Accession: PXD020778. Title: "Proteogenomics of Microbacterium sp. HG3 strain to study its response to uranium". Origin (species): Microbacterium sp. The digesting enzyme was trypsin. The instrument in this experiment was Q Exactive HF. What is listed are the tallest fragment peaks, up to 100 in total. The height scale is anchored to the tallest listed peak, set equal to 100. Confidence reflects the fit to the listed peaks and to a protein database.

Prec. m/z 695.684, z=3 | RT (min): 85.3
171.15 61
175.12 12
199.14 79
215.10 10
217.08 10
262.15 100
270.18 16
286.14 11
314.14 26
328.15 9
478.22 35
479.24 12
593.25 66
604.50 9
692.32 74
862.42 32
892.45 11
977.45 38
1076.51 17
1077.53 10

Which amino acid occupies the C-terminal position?
R = arginine.

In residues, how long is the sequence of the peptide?
Its length is 20 residues.

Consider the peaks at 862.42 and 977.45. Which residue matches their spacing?
The gap is 115.03, which matches aspartate (D), residue mass 115.03.

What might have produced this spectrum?
- VVAPDTPETVVDGLVDTDSR 99%

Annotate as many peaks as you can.
171.15 -> a2, 175.12 -> y1, 199.14 -> b2, 215.10 -> int(VD), 217.08 -> int(DT), 262.15 -> y2, 270.18 -> b3, 286.14 -> int(DGL), 314.14 -> int(PDT), 328.15 -> int(TPE), 478.22 -> y4, 593.25 -> y5, 692.32 -> y6, 862.42 -> y8, 892.45 -> b9-H2O, 977.45 -> y9, 1076.51 -> y10